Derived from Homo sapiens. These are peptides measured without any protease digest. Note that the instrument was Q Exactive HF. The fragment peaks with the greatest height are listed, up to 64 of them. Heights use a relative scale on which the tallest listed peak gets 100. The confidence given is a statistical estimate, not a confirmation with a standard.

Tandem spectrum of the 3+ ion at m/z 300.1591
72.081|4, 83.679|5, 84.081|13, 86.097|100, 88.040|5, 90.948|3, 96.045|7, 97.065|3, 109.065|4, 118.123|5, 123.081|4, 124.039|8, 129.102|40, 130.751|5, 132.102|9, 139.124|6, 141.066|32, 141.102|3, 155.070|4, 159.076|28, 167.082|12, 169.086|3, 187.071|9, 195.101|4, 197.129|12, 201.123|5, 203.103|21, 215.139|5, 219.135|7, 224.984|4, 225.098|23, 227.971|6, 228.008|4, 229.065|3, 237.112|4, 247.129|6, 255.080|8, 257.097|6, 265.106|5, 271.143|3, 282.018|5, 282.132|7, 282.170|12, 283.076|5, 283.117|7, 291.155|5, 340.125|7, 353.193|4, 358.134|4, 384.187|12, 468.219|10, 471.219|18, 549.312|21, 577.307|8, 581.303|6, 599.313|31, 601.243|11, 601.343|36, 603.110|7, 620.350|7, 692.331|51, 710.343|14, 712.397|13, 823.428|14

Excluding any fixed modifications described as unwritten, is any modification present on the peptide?
No, nothing to report.

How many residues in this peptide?
Residues: 8.

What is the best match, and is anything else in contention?
1. GEIKSHDL, secure

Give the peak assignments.
132.10 is y1 | 247.13 is y2 | 384.19 is y3 | 471.22 is y4 | 599.31 is y5 | 712.40 is y6 | 187.07 is b2 | 581.30 is y5-H2O | 291.16 is y5-H2O^2+ | 823.43 is y7-H2O | 159.08 is a2 | 340.13 is internal SHD | 353.19 is internal KSH | 468.22 is internal KSHD | 84.08 is imm. K-NH3 | 86.10 is imm. L/I | 88.04 is imm. D

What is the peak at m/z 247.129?
The signal at m/z 247.129 is annotated y2: the last 2 residues (DL), charge 1+.

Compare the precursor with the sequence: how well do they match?
A theoretical m/z of 300.1591 puts the error at -0.1 ppm.